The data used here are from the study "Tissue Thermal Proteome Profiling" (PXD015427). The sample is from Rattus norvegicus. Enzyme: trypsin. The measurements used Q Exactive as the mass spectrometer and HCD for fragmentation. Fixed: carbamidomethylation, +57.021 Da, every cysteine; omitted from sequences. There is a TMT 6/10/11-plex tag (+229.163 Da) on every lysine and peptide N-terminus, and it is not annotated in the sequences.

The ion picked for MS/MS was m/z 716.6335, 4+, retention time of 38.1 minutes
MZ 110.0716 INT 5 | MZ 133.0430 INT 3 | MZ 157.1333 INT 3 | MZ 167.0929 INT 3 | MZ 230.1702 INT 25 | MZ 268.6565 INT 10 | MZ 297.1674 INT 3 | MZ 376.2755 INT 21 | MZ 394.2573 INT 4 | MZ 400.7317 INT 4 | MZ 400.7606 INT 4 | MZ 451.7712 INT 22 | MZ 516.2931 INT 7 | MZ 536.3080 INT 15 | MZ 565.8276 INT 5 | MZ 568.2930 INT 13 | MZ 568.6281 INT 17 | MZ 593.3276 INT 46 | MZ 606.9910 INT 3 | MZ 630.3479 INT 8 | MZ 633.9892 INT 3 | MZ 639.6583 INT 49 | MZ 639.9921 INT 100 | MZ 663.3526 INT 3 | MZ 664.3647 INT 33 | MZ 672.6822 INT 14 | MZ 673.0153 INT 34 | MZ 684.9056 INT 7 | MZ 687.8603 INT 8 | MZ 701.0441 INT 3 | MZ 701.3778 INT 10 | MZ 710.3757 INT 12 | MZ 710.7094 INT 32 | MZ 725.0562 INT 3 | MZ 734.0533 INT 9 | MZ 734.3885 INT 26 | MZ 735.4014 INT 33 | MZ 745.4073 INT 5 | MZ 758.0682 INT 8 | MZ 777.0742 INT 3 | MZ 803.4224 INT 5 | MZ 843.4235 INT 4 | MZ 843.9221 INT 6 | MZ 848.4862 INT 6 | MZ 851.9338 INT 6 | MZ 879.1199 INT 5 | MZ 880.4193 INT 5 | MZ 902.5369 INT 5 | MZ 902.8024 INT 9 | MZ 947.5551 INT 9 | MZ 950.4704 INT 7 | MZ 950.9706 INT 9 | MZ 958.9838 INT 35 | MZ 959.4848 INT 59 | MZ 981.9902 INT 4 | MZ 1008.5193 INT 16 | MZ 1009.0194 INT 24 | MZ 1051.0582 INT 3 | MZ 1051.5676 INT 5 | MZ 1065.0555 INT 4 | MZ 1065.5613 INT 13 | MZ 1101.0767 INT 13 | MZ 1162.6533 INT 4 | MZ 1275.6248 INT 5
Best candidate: AKEDEVEDRGDVDVLAAGCK (high)
Modified residues: only the fixed ones
Formula: C112[13C]12H206N29[15N]3O42S
Mass error: +1.6 ppm
Explained intensity: 78%
Cleavages seen: 14 of 19
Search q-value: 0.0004
Taxon: Rattus norvegicus
Order not fixed by the main ion series: A1-E3, R9-D11, V12-D13
Fragment matches: {"133.04": "imm. C(cam)", "230.17": "intact tag", "268.66": "y2^2", "297.17": "y3^2", "376.28": "y1", "394.26": "b3^2", "451.77": "b4^2", "516.29": "b5^2", "536.31": "y2", "565.83": "b6^2", "568.29": "b11^3", "568.63": "b11^3 isotope", "593.33": "y3", "630.35": "b7^2", "639.66": "b13^3", "639.99": "b13^3 isotope", "664.36": "y4", "672.68": "b14^3", "673.02": "b14^3 isotope", "687.86": "b8^2", "710.38": "b15^3", "734.05": "b16^3", "735.40": "y5", "745.41": "y12^2", "843.42": "b11-17^2", "843.92": "b11-17^2 isotope", "848.49": "y6", "851.93": "b11^2", "902.54": "b4", "947.56": "y7", "950.47": "b13-17^2", "950.97": "b13-17^2 isotope", "958.98": "b13^2", "959.48": "b13^2 isotope", "1008.52": "b14^2", "1009.02": "b14^2 isotope", "1065.06": "b15^2"}